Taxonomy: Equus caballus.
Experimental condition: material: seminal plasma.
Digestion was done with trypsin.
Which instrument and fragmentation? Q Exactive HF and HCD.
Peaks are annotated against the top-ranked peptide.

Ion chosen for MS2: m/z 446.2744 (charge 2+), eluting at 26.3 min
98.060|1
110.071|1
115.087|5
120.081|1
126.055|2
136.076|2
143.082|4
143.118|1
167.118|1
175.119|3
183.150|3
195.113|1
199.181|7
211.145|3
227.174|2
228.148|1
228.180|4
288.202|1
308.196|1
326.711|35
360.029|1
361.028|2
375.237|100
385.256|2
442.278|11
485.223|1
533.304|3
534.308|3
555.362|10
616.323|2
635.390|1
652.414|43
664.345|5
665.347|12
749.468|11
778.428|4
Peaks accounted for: 175.119 = y1 +R, 288.202 = y2 +L, 385.256 = y3 +P, 442.278 = y4 +G, 555.362 = y5 +L, 652.414 = y6 +P, 326.711 = y6^2, 749.468 = y7 +P, 375.237 = y7^2, 143.082 = b2 +AA, 635.390 = y6-NH3, 115.087 = a2, 167.118 = internal PP-CO, 183.150 = internal PL-CO, 195.113 = internal PP, 211.145 = internal PL, 308.196 = internal PPL
Peptide candidates:
- AAPPLGPLR - confident
Mods: none | Calculated mass: 890.5338 Da | Mass error: +0.5 ppm | Intensity explained: 81% | Backbone bonds with an ion: 7 of 8 | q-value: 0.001 | Protein match: Carboxylic ester hydrolase (CES5A, F7C7A8) | Residues: 63-71 | Taxon: Equus caballus | Measured neutral mass: 890.534 Da | Specificity: one end was not made by the enzyme | Stretches of unproven order: none